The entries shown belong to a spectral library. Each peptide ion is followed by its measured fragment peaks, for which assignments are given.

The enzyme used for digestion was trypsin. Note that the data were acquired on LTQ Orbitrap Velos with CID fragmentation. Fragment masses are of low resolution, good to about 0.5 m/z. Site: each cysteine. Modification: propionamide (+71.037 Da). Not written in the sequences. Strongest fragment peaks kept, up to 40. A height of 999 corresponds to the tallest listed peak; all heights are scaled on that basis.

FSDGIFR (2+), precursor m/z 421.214
607.33;999 "y5"
412.23;894 "parent-H2O(2+)"
235.00;286 "b2"
694.37;266 "y6"
492.30;243 "y4"
207.02;232 "a2"
361.00;187
403.26;162
322.19;144 "y2"
551.08;127
608.32;89 "y5 iso1"
162.04;83
350.12;73 "b3"
520.22;67 "b5"
332.11;66 "b3-H2O"
484.91;59
435.24;56 "y3"
556.90;54
430.30;50
120.04;44
348.77;43
402.28;42
704.36;41
676.36;38 "y6-H2O"
414.48;37
551.88;32
367.34;30
395.23;29
363.14;29
565.41;28
566.33;26
175.04;26 "y1"
408.74;25
407.13;24 "b4"
404.23;24
393.36;24
358.98;23
355.42;23
372.26;23
502.31;23 "b5-H2O"
Assignment confidence: 99%